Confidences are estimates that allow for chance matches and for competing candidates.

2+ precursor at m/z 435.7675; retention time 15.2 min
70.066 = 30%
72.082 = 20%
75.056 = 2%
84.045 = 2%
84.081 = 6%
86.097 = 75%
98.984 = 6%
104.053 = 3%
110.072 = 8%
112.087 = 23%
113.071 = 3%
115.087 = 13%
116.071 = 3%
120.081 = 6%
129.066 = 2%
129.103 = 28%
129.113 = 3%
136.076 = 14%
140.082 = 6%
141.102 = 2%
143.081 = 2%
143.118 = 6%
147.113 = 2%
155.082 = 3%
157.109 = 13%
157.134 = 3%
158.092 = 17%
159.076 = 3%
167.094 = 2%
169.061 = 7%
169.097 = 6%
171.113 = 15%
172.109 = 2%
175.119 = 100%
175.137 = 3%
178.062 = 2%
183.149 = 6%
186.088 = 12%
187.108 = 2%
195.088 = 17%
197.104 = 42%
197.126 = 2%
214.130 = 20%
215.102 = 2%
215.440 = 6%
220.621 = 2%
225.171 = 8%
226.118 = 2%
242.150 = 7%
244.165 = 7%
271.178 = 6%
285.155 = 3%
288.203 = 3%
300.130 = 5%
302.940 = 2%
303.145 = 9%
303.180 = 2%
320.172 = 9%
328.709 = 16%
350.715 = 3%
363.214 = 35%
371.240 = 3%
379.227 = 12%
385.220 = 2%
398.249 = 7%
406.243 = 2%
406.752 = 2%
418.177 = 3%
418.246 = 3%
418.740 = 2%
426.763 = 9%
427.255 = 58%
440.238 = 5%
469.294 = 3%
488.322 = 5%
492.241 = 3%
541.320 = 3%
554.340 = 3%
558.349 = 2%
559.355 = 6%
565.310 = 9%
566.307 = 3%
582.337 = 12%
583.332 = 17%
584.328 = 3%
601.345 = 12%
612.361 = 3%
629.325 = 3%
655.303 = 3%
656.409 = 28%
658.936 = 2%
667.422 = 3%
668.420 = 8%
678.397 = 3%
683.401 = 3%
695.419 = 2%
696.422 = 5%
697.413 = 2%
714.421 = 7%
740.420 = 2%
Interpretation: RLGAANLR (prob. 99%)
Chemical formula: C36H67N15O10
Theoretical neutral mass: 869.5195 Da
Share of listed intensity explained: 42%
Backbone bonds with an ion: 6 of 7
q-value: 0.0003
Order not shown by the fragments: G3-A4
Marked peaks: 86.097 immonium L/I, 112.087 immonium R-NH3, 129.113 a1, 157.109 y1-H2O, 158.092 y1-NH3, 175.119 y1, 242.150 int LGA, 271.178 y2-NH3, 288.203 y2, 385.220 y3-NH3, 398.249 b4, 426.763 precursor-H2O++, 427.255 precursor-NH3++, 469.294 b5, 565.310 b6-H2O, 566.307 b6-NH3, 583.332 b6, 601.345 y6, 668.420 a7, 678.397 b7-H2O, 696.422 b7, 714.421 y7
Probable second peptide in the scan: GRPASIIR [z=2] - 214.130 b2, 488.322 y4, 559.355 y5, 582.337 b6, 656.409 y6, 695.419 b7

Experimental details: The analysed material came from Frankia alni ACN14a. Experimental condition: strain: ACN14a. Digestion: trypsin. Note that the instrument was Q Exactive.